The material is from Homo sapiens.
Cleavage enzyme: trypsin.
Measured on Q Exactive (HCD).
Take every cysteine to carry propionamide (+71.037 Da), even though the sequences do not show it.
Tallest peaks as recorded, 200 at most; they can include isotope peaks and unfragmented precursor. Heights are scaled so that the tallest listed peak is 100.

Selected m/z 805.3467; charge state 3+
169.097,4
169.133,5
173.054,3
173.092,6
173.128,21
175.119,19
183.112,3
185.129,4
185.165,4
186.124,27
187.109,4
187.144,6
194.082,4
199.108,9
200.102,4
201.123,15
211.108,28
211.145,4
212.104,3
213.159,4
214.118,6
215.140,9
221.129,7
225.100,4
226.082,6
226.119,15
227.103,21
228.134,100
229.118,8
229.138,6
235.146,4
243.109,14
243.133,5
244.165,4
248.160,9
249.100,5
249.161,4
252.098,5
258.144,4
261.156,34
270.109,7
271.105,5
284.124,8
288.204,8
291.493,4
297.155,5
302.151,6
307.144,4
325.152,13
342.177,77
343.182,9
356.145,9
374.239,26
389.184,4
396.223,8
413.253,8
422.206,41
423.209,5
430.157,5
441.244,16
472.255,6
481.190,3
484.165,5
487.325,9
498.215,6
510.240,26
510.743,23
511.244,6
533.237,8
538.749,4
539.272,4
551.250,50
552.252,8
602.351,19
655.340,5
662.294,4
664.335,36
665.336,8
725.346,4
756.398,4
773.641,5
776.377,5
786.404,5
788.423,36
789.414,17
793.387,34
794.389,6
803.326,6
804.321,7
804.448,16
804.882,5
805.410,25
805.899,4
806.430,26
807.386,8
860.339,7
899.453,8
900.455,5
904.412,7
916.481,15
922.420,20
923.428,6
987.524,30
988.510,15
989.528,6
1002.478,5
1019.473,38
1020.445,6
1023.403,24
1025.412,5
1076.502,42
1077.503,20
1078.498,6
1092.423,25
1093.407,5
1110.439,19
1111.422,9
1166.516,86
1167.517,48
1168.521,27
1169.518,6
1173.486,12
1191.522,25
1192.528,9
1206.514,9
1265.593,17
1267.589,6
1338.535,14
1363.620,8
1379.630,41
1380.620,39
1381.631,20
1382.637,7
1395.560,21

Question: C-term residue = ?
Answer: It is lysine (K).

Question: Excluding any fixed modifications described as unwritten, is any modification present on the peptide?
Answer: No modifications to list.

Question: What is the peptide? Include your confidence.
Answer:
* ATFGCHDGYSLDGPEEIECTK	firm, 99%

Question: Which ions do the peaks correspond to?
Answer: 248.160 y2, 422.206 y3, 551.250 y4, 664.335 y5, 793.387 y6, 922.420 y7, 1019.473 y8, 510.240 y8²⁺, 1076.502 y9, 538.749 y9²⁺, 1191.522 y10, 173.092 b2, 803.326 b7, 860.339 b8, 1023.403 b9, 1110.439 b10, 1338.535 b12, 1395.560 b13, 533.237 y4-H2O, 904.412 y7-H2O, 302.151 b3-H2O, 1092.423 b10-H2O, 270.109 internal DGP, 284.124 internal GPE, 356.145 internal PEE, 484.165 internal GCHD, 423.209 y3 isotope, 510.743 y8²⁺ isotope, 511.244 y8²⁺ 2nd isotope, 552.252 y4 isotope, 665.336 y5 isotope, 794.389 y6 isotope, 923.428 y7 isotope, 1077.503 y9 isotope, 1078.498 y9 2nd isotope, 1192.528 y10 isotope

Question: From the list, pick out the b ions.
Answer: b2, b7, b8, b9, b10, b12 and b13.

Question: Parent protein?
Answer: Beta-2-glycoprotein 1 (APOH, P02749), residues 230 to 250.

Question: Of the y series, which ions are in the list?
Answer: y2, y3, y4, y5, y6, y7, y8, y9 and y10.